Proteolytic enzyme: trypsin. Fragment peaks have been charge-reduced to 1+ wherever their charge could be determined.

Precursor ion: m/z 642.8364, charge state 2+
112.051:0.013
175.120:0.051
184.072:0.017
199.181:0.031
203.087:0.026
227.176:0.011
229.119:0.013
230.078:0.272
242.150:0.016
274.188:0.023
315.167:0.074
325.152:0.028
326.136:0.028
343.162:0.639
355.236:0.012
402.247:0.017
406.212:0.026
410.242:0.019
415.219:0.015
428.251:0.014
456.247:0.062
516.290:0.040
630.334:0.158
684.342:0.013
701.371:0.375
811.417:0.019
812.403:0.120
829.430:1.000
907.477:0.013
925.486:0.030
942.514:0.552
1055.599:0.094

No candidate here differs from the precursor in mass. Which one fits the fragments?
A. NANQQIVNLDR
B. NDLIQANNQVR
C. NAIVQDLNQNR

The answer is B, NDLIQANNQVR.

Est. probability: 99%
Marked peaks: [(175.120, "y1"), (199.181, "internal LI-CO"), (227.176, "internal LI"), (229.119, "internal DL"), (230.078, "b2"), (242.150, "internal IQ"), (274.188, "y2"), (315.167, "a3"), (325.152, "b3-H2O"), (326.136, "b3-NH3"), (343.162, "b3"), (355.236, "internal LIQ"), (402.247, "y3"), (415.219, "y7++"), (428.251, "a4"), (456.247, "b4"), (516.290, "y4"), (630.334, "y5"), (684.342, "y6-NH3"), (701.371, "y6"), (812.403, "y7-NH3"), (829.430, "y7"), (925.486, "y8-NH3"), (942.514, "y8"), (1055.599, "y9")]